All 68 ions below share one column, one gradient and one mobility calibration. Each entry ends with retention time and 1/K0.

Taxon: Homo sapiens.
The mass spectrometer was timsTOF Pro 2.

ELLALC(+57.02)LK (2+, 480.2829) RT 71.5 min; 1/K0 = 0.859
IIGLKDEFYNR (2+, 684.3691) RT 58.7 min; 1/K0 = 1.022
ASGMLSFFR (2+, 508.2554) RT 75.3 min; 1/K0 = 0.865
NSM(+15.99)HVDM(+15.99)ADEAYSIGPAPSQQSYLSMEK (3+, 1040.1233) RT 64.9 min; 1/K0 = 1.055
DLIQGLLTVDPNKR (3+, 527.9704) RT 79.7 min; 1/K0 = 0.864
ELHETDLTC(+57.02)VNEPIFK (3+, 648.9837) RT 67.8 min; 1/K0 = 0.898
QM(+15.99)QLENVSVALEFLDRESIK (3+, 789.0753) RT 89.6 min; 1/K0 = 1.054
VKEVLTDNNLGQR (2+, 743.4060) RT 40.0 min; 1/K0 = 1.025
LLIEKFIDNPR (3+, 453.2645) RT 68.7 min; 1/K0 = 0.814
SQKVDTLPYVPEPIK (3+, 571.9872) RT 64.4 min; 1/K0 = 0.934
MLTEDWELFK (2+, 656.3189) RT 83.0 min; 1/K0 = 1.000
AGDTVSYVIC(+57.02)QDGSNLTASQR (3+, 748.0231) RT 65.5 min; 1/K0 = 1.002
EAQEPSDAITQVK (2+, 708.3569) RT 45.6 min; 1/K0 = 1.014
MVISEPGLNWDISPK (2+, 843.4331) RT 82.2 min; 1/K0 = 1.107
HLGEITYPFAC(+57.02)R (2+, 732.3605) RT 62.1 min; 1/K0 = 1.033
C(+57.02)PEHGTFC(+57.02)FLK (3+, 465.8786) RT 54.6 min; 1/K0 = 0.844
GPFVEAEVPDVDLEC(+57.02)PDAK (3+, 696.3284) RT 79.2 min; 1/K0 = 0.959
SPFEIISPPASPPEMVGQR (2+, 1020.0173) RT 82.6 min; 1/K0 = 1.200
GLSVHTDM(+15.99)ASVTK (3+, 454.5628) RT 34.9 min; 1/K0 = 0.800
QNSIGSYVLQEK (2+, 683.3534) RT 56.8 min; 1/K0 = 0.993
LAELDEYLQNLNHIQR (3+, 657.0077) RT 80.5 min; 1/K0 = 0.952
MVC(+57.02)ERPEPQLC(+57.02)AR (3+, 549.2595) RT 40.6 min; 1/K0 = 0.885
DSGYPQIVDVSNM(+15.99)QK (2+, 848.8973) RT 59.8 min; 1/K0 = 1.105
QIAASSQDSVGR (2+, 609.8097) RT 31.8 min; 1/K0 = 0.927
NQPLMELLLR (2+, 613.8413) RT 91.4 min; 1/K0 = 0.985
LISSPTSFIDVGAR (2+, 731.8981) RT 75.7 min; 1/K0 = 1.020
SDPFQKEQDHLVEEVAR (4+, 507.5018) RT 59.2 min; 1/K0 = 0.852
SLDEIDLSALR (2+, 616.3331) RT 76.0 min; 1/K0 = 0.957
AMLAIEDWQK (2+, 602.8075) RT 68.6 min; 1/K0 = 0.937
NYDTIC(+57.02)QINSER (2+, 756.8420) RT 49.4 min; 1/K0 = 1.024
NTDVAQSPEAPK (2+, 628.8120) RT 32.6 min; 1/K0 = 0.952
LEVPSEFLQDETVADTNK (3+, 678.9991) RT 78.2 min; 1/K0 = 0.943
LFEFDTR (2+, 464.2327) RT 61.2 min; 1/K0 = 0.850
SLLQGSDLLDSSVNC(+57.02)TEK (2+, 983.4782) RT 73.1 min; 1/K0 = 1.179
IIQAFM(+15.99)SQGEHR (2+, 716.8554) RT 37.7 min; 1/K0 = 1.043
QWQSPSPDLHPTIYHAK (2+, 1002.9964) RT 54.7 min; 1/K0 = 1.173
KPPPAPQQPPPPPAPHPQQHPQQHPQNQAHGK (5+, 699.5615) RT 27.4 min; 1/K0 = 0.975
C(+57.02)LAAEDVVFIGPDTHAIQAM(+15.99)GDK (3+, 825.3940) RT 74.8 min; 1/K0 = 0.998
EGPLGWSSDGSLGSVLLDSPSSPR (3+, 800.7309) RT 91.0 min; 1/K0 = 1.104
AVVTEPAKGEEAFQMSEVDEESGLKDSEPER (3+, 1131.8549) RT 62.9 min; 1/K0 = 1.188
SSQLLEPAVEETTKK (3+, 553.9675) RT 48.7 min; 1/K0 = 0.887
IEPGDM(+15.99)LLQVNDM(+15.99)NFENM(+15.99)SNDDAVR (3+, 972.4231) RT 74.8 min; 1/K0 = 1.045
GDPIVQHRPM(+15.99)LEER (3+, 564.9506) RT 37.6 min; 1/K0 = 0.874
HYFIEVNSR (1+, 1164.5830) RT 46.2 min; 1/K0 = 1.422
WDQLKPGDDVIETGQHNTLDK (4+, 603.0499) RT 58.1 min; 1/K0 = 0.944
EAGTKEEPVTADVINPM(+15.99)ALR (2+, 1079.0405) RT 62.6 min; 1/K0 = 1.219
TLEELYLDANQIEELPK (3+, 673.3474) RT 89.1 min; 1/K0 = 0.931
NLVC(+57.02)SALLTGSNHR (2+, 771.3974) RT 55.8 min; 1/K0 = 1.118
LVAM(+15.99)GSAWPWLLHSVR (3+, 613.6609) RT 81.9 min; 1/K0 = 0.931
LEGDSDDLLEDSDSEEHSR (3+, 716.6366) RT 51.4 min; 1/K0 = 0.951
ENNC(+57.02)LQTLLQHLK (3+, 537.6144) RT 77.8 min; 1/K0 = 0.851
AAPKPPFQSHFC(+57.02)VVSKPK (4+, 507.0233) RT 46.2 min; 1/K0 = 0.830
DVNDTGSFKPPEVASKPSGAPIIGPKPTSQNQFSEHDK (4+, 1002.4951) RT 59.5 min; 1/K0 = 1.201
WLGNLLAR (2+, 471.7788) RT 71.7 min; 1/K0 = 0.861
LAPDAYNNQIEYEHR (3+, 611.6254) RT 47.2 min; 1/K0 = 0.888
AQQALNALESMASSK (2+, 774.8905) RT 66.6 min; 1/K0 = 1.078
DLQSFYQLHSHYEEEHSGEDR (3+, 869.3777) RT 55.3 min; 1/K0 = 1.087
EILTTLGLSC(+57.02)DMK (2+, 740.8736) RT 75.7 min; 1/K0 = 1.042
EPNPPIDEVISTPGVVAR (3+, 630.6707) RT 76.5 min; 1/K0 = 0.954
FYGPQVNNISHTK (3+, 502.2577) RT 44.5 min; 1/K0 = 0.848
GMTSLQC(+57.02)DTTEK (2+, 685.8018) RT 37.3 min; 1/K0 = 0.984
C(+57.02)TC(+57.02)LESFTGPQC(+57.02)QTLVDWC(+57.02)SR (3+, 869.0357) RT 81.1 min; 1/K0 = 0.996
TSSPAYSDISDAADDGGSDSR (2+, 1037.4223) RT 51.0 min; 1/K0 = 1.179
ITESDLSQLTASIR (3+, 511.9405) RT 76.3 min; 1/K0 = 0.831
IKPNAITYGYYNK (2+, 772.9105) RT 48.0 min; 1/K0 = 1.042
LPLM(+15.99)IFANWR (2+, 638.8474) RT 89.3 min; 1/K0 = 0.958
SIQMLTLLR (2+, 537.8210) RT 79.2 min; 1/K0 = 0.895
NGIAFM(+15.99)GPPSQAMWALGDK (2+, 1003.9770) RT 83.3 min; 1/K0 = 1.182